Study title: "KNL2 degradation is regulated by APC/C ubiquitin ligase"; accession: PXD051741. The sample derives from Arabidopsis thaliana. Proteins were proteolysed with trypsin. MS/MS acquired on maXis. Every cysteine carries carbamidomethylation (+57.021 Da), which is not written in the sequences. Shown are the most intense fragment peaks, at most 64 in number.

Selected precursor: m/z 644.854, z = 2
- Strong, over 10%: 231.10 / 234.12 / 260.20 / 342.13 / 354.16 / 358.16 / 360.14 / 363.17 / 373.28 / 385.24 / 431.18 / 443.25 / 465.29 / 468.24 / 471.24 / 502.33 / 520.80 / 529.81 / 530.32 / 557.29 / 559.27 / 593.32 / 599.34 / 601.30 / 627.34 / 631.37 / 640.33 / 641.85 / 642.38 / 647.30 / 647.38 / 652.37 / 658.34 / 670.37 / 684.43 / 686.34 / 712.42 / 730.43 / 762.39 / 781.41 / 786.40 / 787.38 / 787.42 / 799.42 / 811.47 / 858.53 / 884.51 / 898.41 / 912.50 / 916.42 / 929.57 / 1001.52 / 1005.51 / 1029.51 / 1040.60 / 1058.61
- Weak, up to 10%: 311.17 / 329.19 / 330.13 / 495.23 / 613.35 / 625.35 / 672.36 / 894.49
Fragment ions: {"b2": 231.10, "y2": 260.20, "internal-EEA": 330.13, "b3-H2O": 342.13, "internal-VEE": 358.16, "b3": 360.14, "y3": 373.28, "b4": 431.18, "y8^2": 465.29, "internal-VEEL": 471.24, "y4": 502.33, "y9-H2O^2": 520.80, "y9^2": 529.81, "b5": 559.27, "y5-H2O": 613.35, "y5": 631.37, "b6-H2O": 640.33, "b6": 658.34, "y6-H2O": 712.42, "y6": 730.43, "b7": 787.38, "y7": 858.53, "b8-H2O": 898.41, "b8": 916.42, "y8": 929.57, "a9": 1001.52, "b9": 1029.51, "y9-H2O": 1040.60, "y9": 1058.61}
Candidate: TEEAKVEELIK (0.99)
PTMs: none; Calculated mass: 1287.6922 Da; Matched intensity: 68%; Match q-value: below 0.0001; From protein: T-complex protein 1 subunit theta (CCT8, Q94K05); Taxon: Arabidopsis thaliana; Precursor neutral mass: 1287.693 Da; Residues the ladder does not order: T1-E2, I10-K11